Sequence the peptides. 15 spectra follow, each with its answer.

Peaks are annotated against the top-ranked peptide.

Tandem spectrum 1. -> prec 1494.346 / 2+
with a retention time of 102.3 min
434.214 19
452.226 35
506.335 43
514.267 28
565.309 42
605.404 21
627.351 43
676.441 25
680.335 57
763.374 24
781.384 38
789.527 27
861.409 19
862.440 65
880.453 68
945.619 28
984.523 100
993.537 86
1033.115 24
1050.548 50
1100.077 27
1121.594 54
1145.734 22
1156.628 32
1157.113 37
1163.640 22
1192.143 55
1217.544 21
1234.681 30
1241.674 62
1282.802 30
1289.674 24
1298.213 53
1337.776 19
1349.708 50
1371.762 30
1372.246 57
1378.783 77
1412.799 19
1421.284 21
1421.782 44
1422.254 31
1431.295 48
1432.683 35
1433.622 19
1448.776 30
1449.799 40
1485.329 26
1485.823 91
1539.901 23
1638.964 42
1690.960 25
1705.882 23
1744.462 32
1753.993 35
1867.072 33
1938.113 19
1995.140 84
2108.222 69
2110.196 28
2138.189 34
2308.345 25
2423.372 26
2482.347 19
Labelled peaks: 506.335 = y4 | 605.404 = y5 +V | 676.441 = y6 +A | 789.527 = y7 +L | 945.619 = y9 +GV | 1145.734 = y11 +SL | 1282.802 = y12 +H | 1539.901 = y14 +QE | 1638.964 = y15 +V | 1753.993 = y16 +D | 1867.072 = y17 +L | 1938.113 = y18 +A | 1995.140 = y19 +G | 2108.222 = y20 +L | 2308.345 = y22 +TV | 2423.372 = y23 +D | 452.226 = b4 | 565.309 = b5 +L | 680.335 = b6 +D | 781.384 = b7 +T | 880.453 = b8 +V | 993.537 = b9 +L | 1050.548 = b10 +G | 1121.594 = b11 +A | 1234.681 = b12 +L | 1349.708 = b13 +D | 1448.776 = b14 +V | 1705.882 = b16 +QE | 1100.077 = b21^2+ | 1156.628 = b22^2+ +L | 1192.143 = b23^2+ +A | 2482.347 = b24 +V | 1241.674 = b24^2+ | 1298.213 = b25^2+ +L | 1371.762 = b26^2+ +F | 1421.284 = b27^2+ +V | 1372.246 = y26-NH3^2+ | 434.214 = b4-H2O | 763.374 = b7-H2O | 862.440 = b8-H2O | 1485.329 = precursor-H2O^2+ | 1485.823 = precursor-NH3^2+ | 1421.782 = b27^2+ 13C
Assignment: NLSHLDTVLGALDVQEHSLGVLAVLFVK
Assignment confidence: 99%
Close rivals: none in contention
PTMs: none | Backbone bonds with an ion: 21 of 27 | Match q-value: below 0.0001 | Source protein: COP9 signalosome complex subunit 3 (COPS3, Q9UNS2) | Organism: Homo sapiens

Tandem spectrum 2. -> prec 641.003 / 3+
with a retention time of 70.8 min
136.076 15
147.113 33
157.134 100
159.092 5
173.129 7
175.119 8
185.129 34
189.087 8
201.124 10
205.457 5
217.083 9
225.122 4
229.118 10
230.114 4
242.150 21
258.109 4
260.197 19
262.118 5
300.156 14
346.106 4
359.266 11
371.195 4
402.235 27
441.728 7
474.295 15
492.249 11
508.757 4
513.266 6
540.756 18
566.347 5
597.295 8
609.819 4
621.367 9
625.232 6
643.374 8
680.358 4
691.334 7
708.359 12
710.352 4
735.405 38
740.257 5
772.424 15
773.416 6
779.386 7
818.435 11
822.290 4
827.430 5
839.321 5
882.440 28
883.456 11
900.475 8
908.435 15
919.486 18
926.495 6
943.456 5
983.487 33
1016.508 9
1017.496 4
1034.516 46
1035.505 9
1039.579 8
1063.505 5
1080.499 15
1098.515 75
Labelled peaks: 147.113 = y1 +K | 402.235 = y4 +PSA | 643.374 = y6 +LQ | 772.424 = y7 +E | 900.475 = y8 +Q | 708.359 = b6 | 779.386 = b7 +A | 908.435 = b8 +E | 201.124 = y2-NH3 | 513.266 = y5-NH3 | 883.456 = y8-NH3 | 691.334 = b6-NH3 | 680.358 = a6 | 136.076 = immonium Y
Assignment: KYSDTIAELQELQPSAK
Assignment confidence: 99%
Close rivals: none in contention
PTMs: none | Backbone bonds with an ion: 8 of 16 | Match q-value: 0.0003 | Source protein: Citron Rho-interacting kinase (CIT, O14578) | Organism: Homo sapiens

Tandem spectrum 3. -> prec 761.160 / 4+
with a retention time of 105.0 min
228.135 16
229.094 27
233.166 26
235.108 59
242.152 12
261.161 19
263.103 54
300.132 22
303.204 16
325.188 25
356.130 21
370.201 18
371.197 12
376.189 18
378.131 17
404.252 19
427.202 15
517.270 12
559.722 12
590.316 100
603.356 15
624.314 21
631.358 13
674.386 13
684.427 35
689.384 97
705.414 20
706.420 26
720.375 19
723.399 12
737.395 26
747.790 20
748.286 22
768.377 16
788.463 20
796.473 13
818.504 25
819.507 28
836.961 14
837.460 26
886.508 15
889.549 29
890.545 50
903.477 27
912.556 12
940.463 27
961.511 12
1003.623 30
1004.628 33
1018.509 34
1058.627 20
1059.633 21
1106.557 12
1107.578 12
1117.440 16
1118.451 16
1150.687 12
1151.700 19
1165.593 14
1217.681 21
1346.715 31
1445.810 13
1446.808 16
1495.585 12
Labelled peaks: 1217.681 = y11 | 1346.715 = y12 +E | 1445.810 = y13 +V | 723.399 = y13^2+ | 836.961 = y15^2+ +NL | 886.508 = y16^2+ +V | 229.094 = b2 +NN | 300.132 = b3 +A | 624.314 = b6 +PVQ | 737.395 = b7 +I | 1107.578 = b10 +LQE | 720.375 = b7-NH3 | 961.511 = b9-NH3 | 837.460 = y15^2+ 13C | 1446.808 = y13 13C
Assignment: NNAPVQILQEYVNLVEDVDTKLNLATK
Assignment confidence: 90%
Close rivals: none in contention
PTMs: none | Backbone bonds with an ion: 10 of 26 | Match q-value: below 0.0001 | Source protein: Spermatogenesis-defective protein 39 homolog (VIPAS39, Q9H9C1) | Organism: Homo sapiens

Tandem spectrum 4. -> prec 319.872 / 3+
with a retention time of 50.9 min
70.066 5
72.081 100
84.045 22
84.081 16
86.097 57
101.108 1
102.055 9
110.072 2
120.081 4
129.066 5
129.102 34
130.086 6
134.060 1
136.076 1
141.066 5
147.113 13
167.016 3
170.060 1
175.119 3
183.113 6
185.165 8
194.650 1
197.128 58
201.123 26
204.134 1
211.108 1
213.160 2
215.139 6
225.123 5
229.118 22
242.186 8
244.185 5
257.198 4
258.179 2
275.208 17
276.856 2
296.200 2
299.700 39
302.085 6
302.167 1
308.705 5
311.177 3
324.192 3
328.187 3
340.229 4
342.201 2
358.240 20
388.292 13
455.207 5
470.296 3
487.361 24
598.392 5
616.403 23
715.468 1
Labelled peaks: 147.113 = y1 +K | 275.208 = y2 +K | 388.292 = y3 +I | 194.650 = y3^2+ | 487.361 = y4 +V | 244.185 = y4^2+ | 616.403 = y5 +E | 308.705 = y5^2+ | 715.468 = y6 +V | 358.240 = y6^2+ | 276.856 = y7^3+ +L | 342.201 = b3 +ELV | 129.102 = y1-H2O | 130.086 = y1-NH3 | 257.198 = y2-H2O | 258.179 = y2-NH3 | 598.392 = y5-H2O | 299.700 = y5-H2O^2+ | 225.123 = b2-H2O | 324.192 = b3-H2O | 102.055 = a1 | 215.139 = a2 | 185.165 = LV-CO internal | 201.123 = VE-CO internal | 211.108 = VE-H2O internal | 213.160 = LV internal | 229.118 = VE internal | 242.186 = IK internal | 328.187 = VEV internal | 470.296 = EVIK internal | 72.081 = immonium V | 84.045 = immonium E-H2O | 84.081 = immonium K-NH3 | 86.097 = immonium L/I | 101.108 = immonium K
Assignment: ELVEVIKK
Assignment confidence: 99%
Close rivals: none in contention
PTMs: none | Backbone bonds with an ion: 7 of 7 | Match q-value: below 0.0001 | Source protein: Inositol 1,4,5-trisphosphate-gated calcium channel ITPR1 (ITPR1, Q14643) | Organism: Homo sapiens

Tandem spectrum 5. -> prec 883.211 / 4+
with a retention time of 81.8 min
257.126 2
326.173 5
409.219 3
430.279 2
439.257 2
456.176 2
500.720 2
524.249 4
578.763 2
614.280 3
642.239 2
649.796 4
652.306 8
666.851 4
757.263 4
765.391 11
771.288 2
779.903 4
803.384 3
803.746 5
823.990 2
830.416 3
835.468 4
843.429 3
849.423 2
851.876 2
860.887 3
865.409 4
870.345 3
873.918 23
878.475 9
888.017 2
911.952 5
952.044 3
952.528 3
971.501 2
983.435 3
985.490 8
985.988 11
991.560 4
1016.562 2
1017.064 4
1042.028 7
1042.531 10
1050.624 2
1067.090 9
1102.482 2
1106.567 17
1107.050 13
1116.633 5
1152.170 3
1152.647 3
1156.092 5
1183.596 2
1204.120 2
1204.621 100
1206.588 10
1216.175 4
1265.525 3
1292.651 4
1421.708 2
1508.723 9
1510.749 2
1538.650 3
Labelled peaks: 888.017 = y15^2+ | 952.044 = y16^2+ +Q | 1016.562 = y17^2+ +E | 1067.090 = y18^2+ +T | 1116.633 = y19^2+ +V | 1216.175 = y22^2+ +GAA | 500.720 = b10^2+ | 578.763 = b12^2+ +VG | 614.280 = b13^2+ +A | 649.796 = b14^2+ +A | 1017.064 = y17^2+ 13C
Assignment: QAPHHAADDGVGAAVTEQELLALDTIRPEHVLR
Assignment confidence: 90%
Close rivals: none in contention
PTMs: none | Backbone bonds with an ion: 9 of 32 | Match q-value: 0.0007 | Source protein: Protein unc-119 homolog B (UNC119B, A6NIH7) | Organism: Homo sapiens

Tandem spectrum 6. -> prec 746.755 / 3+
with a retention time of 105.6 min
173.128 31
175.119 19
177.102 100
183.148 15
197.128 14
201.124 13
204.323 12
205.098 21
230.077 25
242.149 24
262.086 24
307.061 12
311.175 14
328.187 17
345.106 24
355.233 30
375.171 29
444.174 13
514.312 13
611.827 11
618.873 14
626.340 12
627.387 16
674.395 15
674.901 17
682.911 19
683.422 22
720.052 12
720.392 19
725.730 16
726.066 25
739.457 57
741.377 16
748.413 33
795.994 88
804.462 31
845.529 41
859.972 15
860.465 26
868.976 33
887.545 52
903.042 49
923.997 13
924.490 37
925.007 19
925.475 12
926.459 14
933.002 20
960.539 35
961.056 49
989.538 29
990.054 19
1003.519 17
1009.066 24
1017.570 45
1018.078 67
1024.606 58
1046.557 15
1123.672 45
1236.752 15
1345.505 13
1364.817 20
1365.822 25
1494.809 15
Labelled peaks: 514.312 = y4 | 627.387 = y5 +L | 887.545 = y7 +FL | 1024.606 = y8 +H | 1123.672 = y9 +V | 1236.752 = y10 +I | 618.873 = y10^2+ | 1364.817 = y11 +Q | 682.911 = y11^2+ | 739.457 = y12^2+ +L | 795.994 = y13^2+ +L | 845.529 = y14^2+ +V | 903.042 = y15^2+ +D | 960.539 = y16^2+ +D | 1017.570 = y17^2+ +N | 205.098 = b2 +GF | 1046.557 = b18^2+ | 674.395 = y11-NH3^2+ | 1009.066 = y17-NH3^2+ | 741.377 = b13-NH3^2+ | 989.538 = b17-NH3^2+ | 177.102 = a2 | 230.077 = ND internal | 242.149 = LQ internal | 328.187 = DVL internal | 345.106 = NDD internal | 355.233 = LLQ internal | 444.174 = NDDV internal | 674.901 = y11-NH3^2+ 13C | 1018.078 = y17^2+ 13C | 1365.822 = y11 13C
Assignment: GFNDDVLLQIVHFLLNRPK
Assignment confidence: 99%
Close rivals: none in contention
PTMs: none | Backbone bonds with an ion: 14 of 18 | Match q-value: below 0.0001 | Source protein: Large ribosomal subunit protein mL65 (MRPS30, Q9NP92) | Organism: Homo sapiens

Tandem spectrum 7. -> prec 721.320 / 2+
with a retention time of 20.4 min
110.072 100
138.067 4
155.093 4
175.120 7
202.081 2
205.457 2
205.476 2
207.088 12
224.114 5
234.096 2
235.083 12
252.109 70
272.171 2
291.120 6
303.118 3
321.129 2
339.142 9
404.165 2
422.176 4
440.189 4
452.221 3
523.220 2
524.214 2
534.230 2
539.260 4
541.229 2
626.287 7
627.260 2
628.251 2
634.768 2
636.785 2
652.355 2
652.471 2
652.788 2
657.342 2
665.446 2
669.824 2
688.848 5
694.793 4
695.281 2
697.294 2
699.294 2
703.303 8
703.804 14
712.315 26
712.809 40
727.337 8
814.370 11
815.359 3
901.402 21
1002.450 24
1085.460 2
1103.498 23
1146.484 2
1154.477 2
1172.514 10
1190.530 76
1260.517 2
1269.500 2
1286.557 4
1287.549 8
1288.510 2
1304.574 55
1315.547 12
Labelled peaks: 175.120 = y1 +R | 452.221 = y4 +GGY | 539.260 = y5 +S | 626.287 = y6 +S | 727.337 = y7 +T | 814.370 = y8 +S | 901.402 = y9 +S | 1002.450 = y10 +T | 1103.498 = y11 +T | 1190.530 = y12 +S | 1304.574 = y13 +N | 652.788 = y13^2+ | 252.109 = b2 +HN | 339.142 = b3 +S | 440.189 = b4 +T | 1172.514 = y12-H2O | 1286.557 = y13-H2O | 1287.549 = y13-NH3 | 234.096 = b2-H2O | 235.083 = b2-NH3 | 321.129 = b3-H2O | 422.176 = b4-H2O | 697.294 = b7-H2O | 224.114 = a2 | 712.315 = precursor-H2O^2+ | 712.809 = precursor-NH3^2+ | 202.081 = NS internal | 110.072 = immonium H
Assignment: HNSTTSSTSSGGYR
Assignment confidence: 99%
Close rivals: none in contention
PTMs: none | Backbone bonds with an ion: 11 of 13 | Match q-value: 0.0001 | Source protein: Abl interactor 1 (ABI1, Q8IZP0) | Organism: Homo sapiens

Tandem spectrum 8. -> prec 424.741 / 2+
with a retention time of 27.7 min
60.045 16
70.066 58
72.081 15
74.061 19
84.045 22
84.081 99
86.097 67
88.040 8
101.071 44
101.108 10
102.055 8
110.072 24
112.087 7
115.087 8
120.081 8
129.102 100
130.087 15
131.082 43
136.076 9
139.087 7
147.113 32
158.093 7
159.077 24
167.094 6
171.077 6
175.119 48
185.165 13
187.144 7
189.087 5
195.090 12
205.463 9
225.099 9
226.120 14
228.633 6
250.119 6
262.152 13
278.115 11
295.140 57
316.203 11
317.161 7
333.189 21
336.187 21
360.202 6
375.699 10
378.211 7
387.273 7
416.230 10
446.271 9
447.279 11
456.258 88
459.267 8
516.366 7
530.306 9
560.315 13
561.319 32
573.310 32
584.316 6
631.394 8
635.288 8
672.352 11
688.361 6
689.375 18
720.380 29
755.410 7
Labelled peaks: 175.119 = y1 +R | 459.267 = y5 | 573.310 = y6 +N | 720.380 = y7 +F | 158.093 = y1-NH3 | 101.108 = a1 | 416.230 = precursor-NH3^2+ | 84.081 = immonium K-NH3 | 112.087 = immonium R-NH3 | 120.081 = immonium F
Assignment: KFNAAAAR
Assignment confidence: 90%
Close rivals: none in contention
PTMs: none | Backbone bonds with an ion: 4 of 7 | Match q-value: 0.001 | Source protein: Lysine-specific demethylase 4B (KDM4B, O94953) | Organism: Homo sapiens

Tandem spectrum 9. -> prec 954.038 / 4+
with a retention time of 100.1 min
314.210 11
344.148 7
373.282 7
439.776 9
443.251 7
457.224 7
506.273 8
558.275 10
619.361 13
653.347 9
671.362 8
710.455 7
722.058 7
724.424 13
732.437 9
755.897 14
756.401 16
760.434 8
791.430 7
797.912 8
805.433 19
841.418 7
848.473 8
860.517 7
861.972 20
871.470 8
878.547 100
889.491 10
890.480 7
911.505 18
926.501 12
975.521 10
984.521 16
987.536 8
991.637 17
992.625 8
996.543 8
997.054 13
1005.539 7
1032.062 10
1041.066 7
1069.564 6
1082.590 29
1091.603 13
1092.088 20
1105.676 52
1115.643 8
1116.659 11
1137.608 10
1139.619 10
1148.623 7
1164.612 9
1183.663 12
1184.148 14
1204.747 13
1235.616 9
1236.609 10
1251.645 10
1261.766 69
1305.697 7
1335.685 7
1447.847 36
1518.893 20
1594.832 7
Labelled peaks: 373.282 = y3 +IIK | 710.455 = y6 +HTV | 878.547 = y8 +PA | 439.776 = y8^2+ | 991.637 = y9 +L | 1105.676 = y10 +N | 1204.747 = y11 +V | 1261.766 = y12 +G | 1447.847 = y13 +W | 724.424 = y13^2+ | 1518.893 = y14 +A | 314.210 = b3 +TLV | 443.251 = b4 +E | 558.275 = b5 +D | 671.362 = b6 +L | 755.897 = b13^2+ | 805.433 = b14^2+ +V | 861.972 = b15^2+ +L | 911.505 = b16^2+ +V | 1005.539 = b18^2+ +ST | 1041.066 = b19^2+ +A | 1091.603 = b20^2+ +T | 1183.663 = b22^2+ +LA | 653.347 = b6-H2O | 871.470 = b8-H2O | 1251.645 = b11-H2O | 996.543 = b18-H2O^2+ | 997.054 = b18-NH3^2+ | 1032.062 = b19-H2O^2+ | 1082.590 = b20-H2O^2+ | 1139.619 = b21-NH3^2+ | 344.148 = VED internal | 506.273 = PAHTV internal | 619.361 = PAHTVI internal | 756.401 = b13^2+ 13C
Assignment: TLVEDLFADKHIQVLVSTATLAWGVNLPAHTVIIK
Assignment confidence: 99%
Close rivals: none in contention
PTMs: none | Backbone bonds with an ion: 20 of 34 | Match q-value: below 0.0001 | Source protein: U5 small nuclear ribonucleoprotein 200 kDa helicase (SNRNP200, O75643) | Organism: Homo sapiens

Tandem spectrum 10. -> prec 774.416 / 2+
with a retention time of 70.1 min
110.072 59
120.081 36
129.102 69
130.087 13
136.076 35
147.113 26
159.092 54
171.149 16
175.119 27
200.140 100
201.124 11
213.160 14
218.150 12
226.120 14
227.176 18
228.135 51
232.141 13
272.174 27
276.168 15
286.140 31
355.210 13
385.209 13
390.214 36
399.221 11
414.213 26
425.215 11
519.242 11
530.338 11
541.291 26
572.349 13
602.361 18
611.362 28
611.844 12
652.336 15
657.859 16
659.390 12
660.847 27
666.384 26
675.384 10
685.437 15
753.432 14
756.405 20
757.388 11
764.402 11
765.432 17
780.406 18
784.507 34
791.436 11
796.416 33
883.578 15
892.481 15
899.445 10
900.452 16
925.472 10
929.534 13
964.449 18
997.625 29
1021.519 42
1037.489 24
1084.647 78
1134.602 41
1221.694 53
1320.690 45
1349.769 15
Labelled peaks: 147.113 = y1 +K | 218.150 = y2 +A | 355.210 = y3 +H | 541.291 = y4 +W | 791.436 = y6 +HI | 892.481 = y7 +T | 1021.519 = y8 +E | 1134.602 = y9 +L | 1320.690 = y10 +W | 660.847 = y10^2+ | 228.135 = b2 +NI | 414.213 = b3 +W | 757.388 = b6 +LET | 129.102 = y1-H2O | 130.087 = y1-NH3 | 201.124 = y2-NH3 | 652.336 = y10-NH3^2+ | 200.140 = a2 | 110.072 = immonium H | 159.092 = immonium W
Assignment: NIWLETHIWHAK
Assignment confidence: 99%
Close rivals: none in contention
PTMs: none | Backbone bonds with an ion: 9 of 11 | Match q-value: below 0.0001 | Source protein: Ribonucleases P/MRP protein subunit POP1 (POP1, Q99575) | Organism: Homo sapiens

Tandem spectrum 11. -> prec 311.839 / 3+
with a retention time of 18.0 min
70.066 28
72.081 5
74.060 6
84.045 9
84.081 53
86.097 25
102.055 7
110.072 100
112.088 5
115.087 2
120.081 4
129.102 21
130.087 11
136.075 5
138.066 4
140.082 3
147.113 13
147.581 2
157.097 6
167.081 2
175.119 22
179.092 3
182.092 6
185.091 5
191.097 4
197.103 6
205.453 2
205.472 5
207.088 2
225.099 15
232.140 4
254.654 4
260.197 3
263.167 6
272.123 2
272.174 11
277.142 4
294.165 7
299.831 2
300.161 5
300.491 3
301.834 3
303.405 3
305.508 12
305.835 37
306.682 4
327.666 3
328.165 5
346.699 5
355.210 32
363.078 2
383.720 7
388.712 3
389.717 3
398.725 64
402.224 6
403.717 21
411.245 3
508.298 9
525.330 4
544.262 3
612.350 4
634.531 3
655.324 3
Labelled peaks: 175.119 = y1 +R | 272.174 = y2 +P | 525.330 = y4 +PR | 263.167 = y4^2+ | 612.350 = y5 +S | 306.682 = y5^2+ | 355.210 = y6^2+ +P | 398.725 = y7^2+ +S | 225.099 = b2 +HS | 411.245 = y3-NH3 | 508.298 = y4-NH3 | 254.654 = y4-NH3^2+ | 346.699 = y6-NH3^2+ | 389.717 = y7-H2O^2+ | 207.088 = b2-H2O | 197.103 = a2 | 305.835 = precursor-H2O^3+ | 157.097 = SP-CO internal | 167.081 = SP-H2O internal | 185.091 = SP internal | 272.123 = SPS internal | 70.066 = immonium P | 110.072 = immonium H | 112.088 = immonium R-NH3
Assignment: HSPSPRPR
Assignment confidence: 99%
Close rivals: none in contention
PTMs: none | Backbone bonds with an ion: 6 of 7 | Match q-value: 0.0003 | Source protein: Serine/arginine repetitive matrix protein 1 (SRRM1, Q8IYB3) | Organism: Homo sapiens

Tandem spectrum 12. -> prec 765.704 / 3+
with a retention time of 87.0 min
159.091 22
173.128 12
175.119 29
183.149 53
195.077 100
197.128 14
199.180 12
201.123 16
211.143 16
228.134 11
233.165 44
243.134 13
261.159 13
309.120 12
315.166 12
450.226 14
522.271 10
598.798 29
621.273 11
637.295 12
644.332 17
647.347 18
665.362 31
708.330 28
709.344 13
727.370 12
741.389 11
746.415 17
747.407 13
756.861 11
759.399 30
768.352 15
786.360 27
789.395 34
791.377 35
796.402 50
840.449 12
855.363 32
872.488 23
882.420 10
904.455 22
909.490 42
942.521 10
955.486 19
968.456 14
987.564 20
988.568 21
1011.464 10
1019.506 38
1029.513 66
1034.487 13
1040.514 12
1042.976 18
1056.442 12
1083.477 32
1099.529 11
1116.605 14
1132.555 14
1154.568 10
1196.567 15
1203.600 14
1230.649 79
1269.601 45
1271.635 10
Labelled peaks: 175.119 = y1 +R | 522.271 = y4 +M[Oxidation]LS | 637.295 = y5 +D | 708.330 = y6 +A | 855.363 = y7 +M[Oxidation] | 968.456 = y8 +I | 1083.477 = y9 +D | 1196.567 = y10 +L | 598.798 = y10^2+ | 1019.506 = y18^2+ | 786.360 = b7 | 1099.529 = b10 +LEA | 644.332 = y6-CH4SO | 791.377 = y7-CH4SO | 904.455 = y8-CH4SO | 1203.600 = y11-CH4SO | 768.352 = b7-H2O | 882.420 = b8-NH3 | 1011.464 = b9-NH3 | 315.166 = SVQ internal
Assignment: QEDVSVQLEALDIM[Oxidation]ADM[Oxidation]LSR
Assignment confidence: 99%
Close rivals: none in contention
PTMs: oxidation on M14 and oxidation on M17 | Backbone bonds with an ion: 10 of 19 | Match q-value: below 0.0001 | Source protein: Cullin-associated NEDD8-dissociated protein 1 (CAND1, Q86VP6) | Organism: Homo sapiens

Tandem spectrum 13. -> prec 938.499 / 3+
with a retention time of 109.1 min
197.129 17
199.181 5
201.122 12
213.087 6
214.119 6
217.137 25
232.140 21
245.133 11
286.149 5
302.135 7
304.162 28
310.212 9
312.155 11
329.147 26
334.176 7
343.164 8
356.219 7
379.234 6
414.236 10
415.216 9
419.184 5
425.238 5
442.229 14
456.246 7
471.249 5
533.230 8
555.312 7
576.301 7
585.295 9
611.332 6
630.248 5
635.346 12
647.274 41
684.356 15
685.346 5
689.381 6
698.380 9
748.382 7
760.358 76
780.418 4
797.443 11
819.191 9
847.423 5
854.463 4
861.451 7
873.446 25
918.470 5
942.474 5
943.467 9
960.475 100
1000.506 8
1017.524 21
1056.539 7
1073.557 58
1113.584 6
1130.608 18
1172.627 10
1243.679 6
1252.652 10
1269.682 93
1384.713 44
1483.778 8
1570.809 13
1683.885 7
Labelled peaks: 304.162 = y2 +ER | 419.184 = y3 +D | 533.230 = y4 +N | 647.274 = y5 +N | 760.358 = y6 +L | 873.446 = y7 +I | 960.475 = y8 +S | 1073.557 = y9 +L | 1172.627 = y10 +V | 1269.682 = y11 +P | 635.346 = y11^2+ | 1384.713 = y12 +D | 1483.778 = y13 +V | 1570.809 = y14 +S | 1683.885 = y15 +L | 214.119 = b2 +VN | 329.147 = b3 +D | 442.229 = b4 +I | 555.312 = b5 +L | 684.356 = b6 +E | 797.443 = b7 +L | 1017.524 = b9 +YG | 1130.608 = b10 +I | 1243.679 = b11 +L | 286.149 = y2-H2O | 630.248 = y5-NH3 | 1056.539 = y9-NH3 | 1252.652 = y11-NH3 | 780.418 = b7-NH3 | 943.467 = b8-NH3 | 1000.506 = b9-NH3 | 1113.584 = b10-NH3 | 414.236 = a4 | 197.129 = PV internal | 201.122 = LS internal | 213.087 = DP internal | 302.135 = SVD internal | 310.212 = PVL internal | 312.155 = VDP internal | 334.176 = LYG internal | 343.164 = NDI internal | 356.219 = ILE internal | 415.216 = LSVD internal | 425.238 = DPVL internal | 456.246 = NDIL internal
Assignment: VNDILELYGILSVDPVLSILNNDER
Assignment confidence: 99%
Close rivals: none in contention
PTMs: none | Backbone bonds with an ion: 21 of 24 | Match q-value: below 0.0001 | Source protein: Mini-chromosome maintenance complex-binding protein (MCMBP, Q9BTE3) | Organism: Homo sapiens

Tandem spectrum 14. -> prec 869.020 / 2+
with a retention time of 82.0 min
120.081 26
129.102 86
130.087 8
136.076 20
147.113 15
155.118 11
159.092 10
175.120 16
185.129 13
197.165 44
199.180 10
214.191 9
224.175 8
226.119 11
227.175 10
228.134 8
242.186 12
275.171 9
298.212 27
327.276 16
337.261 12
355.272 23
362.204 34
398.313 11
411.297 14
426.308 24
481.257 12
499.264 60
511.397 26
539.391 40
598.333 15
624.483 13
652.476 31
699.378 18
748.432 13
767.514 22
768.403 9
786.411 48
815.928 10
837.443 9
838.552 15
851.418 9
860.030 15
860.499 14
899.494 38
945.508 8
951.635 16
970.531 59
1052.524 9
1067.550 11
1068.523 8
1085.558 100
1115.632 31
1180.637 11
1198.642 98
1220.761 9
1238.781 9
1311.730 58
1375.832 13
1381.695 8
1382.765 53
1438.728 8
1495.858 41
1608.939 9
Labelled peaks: 147.113 = y1 +K | 275.171 = y2 +Q | 362.204 = y3 +S | 499.264 = y4 +H | 598.333 = y5 +V | 699.378 = y6 +T | 786.411 = y7 +S | 899.494 = y8 +L | 970.531 = y9 +A | 1085.558 = y10 +D | 1198.642 = y11 +L | 1311.730 = y12 +L | 1382.765 = y13 +A | 1495.858 = y14 +L | 748.432 = y14^2+ | 1608.939 = y15 +I | 242.186 = b2 +KI | 355.272 = b3 +L | 426.308 = b4 +A | 539.391 = b5 +L | 652.476 = b6 +L | 951.635 = b9 +DAL | 1238.781 = b12 +STV | 1375.832 = b13 +H | 129.102 = y1-H2O | 130.087 = y1-NH3 | 481.257 = y4-H2O | 768.403 = y7-H2O | 1067.550 = y10-H2O | 1068.523 = y10-NH3 | 1180.637 = y11-H2O | 224.175 = b2-H2O | 337.261 = b3-H2O | 1220.761 = b12-H2O | 214.191 = a2 | 327.276 = a3 | 398.313 = a4 | 511.397 = a5 | 624.483 = a6 | 860.499 = precursor-NH3^2+ | 185.129 = LA internal | 199.180 = IL-CO internal | 227.175 = IL internal | 298.212 = ILA internal | 411.297 = ILAL internal
Assignment: KILALLDALSTVHSQK
Assignment confidence: 99%
Close rivals: none in contention
PTMs: none | Backbone bonds with an ion: 15 of 15 | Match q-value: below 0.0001 | Source protein: Ribosome biogenesis protein BMS1 homolog (BMS1, Q14692) | Organism: Homo sapiens

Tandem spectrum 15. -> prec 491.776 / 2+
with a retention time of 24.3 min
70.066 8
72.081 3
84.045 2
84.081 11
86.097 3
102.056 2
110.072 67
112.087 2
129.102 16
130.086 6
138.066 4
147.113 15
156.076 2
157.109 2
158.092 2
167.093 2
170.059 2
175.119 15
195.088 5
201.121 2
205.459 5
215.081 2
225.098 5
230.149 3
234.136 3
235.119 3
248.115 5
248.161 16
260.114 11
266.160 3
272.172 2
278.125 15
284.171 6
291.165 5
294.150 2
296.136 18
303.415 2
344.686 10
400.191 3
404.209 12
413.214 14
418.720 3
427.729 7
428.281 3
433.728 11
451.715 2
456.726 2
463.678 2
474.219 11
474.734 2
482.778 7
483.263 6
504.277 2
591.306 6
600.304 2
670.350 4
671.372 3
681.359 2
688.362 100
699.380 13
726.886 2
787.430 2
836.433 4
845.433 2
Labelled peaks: 147.113 = y1 +K | 284.171 = y2 +H | 400.191 = b3 +RQD | 600.304 = b5 +IS | 699.380 = b6 +V | 836.433 = b7 +H | 418.720 = b7^2+ | 129.102 = y1-H2O | 130.086 = y1-NH3 | 266.160 = y2-H2O | 681.359 = b6-H2O | 483.263 = precursor-NH3^2+ | 72.081 = immonium V | 84.045 = immonium Q-NH3 | 84.081 = immonium K-NH3 | 86.097 = immonium L/I | 110.072 = immonium H | 112.087 = immonium R-NH3
Assignment: RQDISVHK
Assignment confidence: 85%
Close rivals: none in contention
PTMs: none | Backbone bonds with an ion: 4 of 7 | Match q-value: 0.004 | Source protein: U3 small nucleolar ribonucleoprotein protein MPP10 (MPHOSPH10, O00566) | Organism: Homo sapiens

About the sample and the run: The sample comes from Homo sapiens. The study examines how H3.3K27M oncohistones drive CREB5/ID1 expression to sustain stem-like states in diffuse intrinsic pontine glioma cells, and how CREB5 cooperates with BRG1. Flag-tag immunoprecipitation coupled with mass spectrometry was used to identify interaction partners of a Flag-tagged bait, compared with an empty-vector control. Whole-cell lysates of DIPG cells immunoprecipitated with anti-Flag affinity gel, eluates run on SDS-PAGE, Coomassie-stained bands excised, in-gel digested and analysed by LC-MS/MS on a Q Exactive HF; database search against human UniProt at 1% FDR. Sample conditions: material: anti-Flag immunoprecipitate from whole-cell lysate; extract: Flag affinity pull-down, SDS-PAGE gel bands. Enzymatic digestion was performed using trypsin. Instrument = Q Exactive HF; fragmentation = HCD.